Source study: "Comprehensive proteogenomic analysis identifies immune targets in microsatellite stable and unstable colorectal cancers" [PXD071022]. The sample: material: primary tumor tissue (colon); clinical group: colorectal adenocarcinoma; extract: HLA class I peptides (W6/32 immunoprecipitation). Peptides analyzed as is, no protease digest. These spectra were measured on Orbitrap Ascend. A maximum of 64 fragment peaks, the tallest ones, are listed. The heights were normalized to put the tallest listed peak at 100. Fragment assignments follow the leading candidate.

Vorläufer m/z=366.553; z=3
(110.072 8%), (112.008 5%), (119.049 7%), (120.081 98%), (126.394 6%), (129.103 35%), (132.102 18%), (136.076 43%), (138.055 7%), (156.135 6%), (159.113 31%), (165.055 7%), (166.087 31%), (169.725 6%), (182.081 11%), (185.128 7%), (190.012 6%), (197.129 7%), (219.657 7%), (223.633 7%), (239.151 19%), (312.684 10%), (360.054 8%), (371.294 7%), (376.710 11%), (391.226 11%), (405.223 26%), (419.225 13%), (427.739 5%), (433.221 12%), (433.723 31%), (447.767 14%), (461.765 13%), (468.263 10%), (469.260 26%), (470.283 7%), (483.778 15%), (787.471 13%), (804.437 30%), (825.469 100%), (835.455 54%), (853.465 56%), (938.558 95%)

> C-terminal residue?
Leucine or isoleucine, L/I.

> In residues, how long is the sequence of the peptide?
Number of residues: 9.

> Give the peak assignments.
120.081 b2-NH3(2+), 132.102 y1, 239.151 b2-NH3, 312.684 b5(2+), 376.710 b6(2+), 468.263 b4, 483.778 b8(2+), 825.469 a7, 835.455 b7-H2O, 853.465 b7

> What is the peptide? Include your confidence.
1) VRPDRQTLL: 0.99

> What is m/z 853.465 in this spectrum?
m/z: 853.465 | Ion: b7 | Description: the first 7 residues (VRPDRQT), charge 1+